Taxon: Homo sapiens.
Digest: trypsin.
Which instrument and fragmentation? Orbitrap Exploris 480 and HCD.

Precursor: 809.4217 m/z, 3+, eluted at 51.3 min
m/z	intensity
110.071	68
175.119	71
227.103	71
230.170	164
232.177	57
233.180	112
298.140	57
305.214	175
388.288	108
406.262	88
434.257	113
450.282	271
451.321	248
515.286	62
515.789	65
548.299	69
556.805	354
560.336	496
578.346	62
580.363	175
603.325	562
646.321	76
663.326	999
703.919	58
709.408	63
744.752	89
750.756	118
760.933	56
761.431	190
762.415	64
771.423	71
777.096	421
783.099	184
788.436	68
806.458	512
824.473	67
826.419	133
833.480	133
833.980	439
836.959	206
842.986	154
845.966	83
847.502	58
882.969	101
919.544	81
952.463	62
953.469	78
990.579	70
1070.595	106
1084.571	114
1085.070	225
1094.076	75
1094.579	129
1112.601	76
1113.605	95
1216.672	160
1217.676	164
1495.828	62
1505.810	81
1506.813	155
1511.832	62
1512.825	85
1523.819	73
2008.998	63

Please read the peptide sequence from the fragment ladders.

Converting the precursor at m/z 809.4217 (3+) to neutral mass gives 2425.243 Da.

The y ladder begins at 19.018 (water plus a proton) and is read from the C-terminus:
y1 451.321: +432.303 = K(+304.21)
y2 580.363: +129.042 = E
y3 709.408: +129.045 = E
y4 806.458: +97.050 = P
y5 919.544: +113.086 = L/I
y6 990.579: +71.035 = A
y8 1216.672: +226.093 = a gap (could be E + P, in either order)
MH+ minus the last y ion: 1209.58 = residues left unassigned

The b series goes from the N-terminus, and its starting value is a proton (1.007):
b1 434.257: +433.250 = E with the terminal +304.21
b2 548.299: +114.042 = N
b3 663.326: +115.027 = D

b 663.326 plus y 1216.672 differs from the neutral mass plus two protons by 547.26 = residues left unassigned

From these steps alone: [TMTpro]-END(547.26 Da)(226.093 Da)ALPEEK[TMTpro]. Leu and Ile weigh the same, so both are written L.

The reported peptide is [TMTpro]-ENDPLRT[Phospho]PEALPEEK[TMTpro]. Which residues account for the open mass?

547.26: PLRT[Phospho], 547.252 by calculation
226.093: PE, 226.095 by calculation
Peptide mass: 2425.239 Da (calculated).

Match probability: 0.99
What each peak is: {"451.321": "y1 +K[TMTpro]", "580.363": "y2 +E", "709.408": "y3 +E", "806.458": "y4 +P", "919.544": "y5 +L", "990.579": "y6 +A", "1216.672": "y8 +PE", "434.257": "b1 +[TMTpro]-E", "548.299": "b2 +N", "663.326": "b3 +D", "515.286": "b6 2+ +PLR", "833.480": "y12-H3PO4 2+", "1112.601": "b7-H3PO4", "556.805": "b7-H3PO4 2+", "406.262": "a1", "298.140": "int(PEA)", "305.214": "cleaved tag", "515.789": "b6 2+ isotope", "1113.605": "b7-H3PO4 isotope", "1217.676": "y8 isotope"}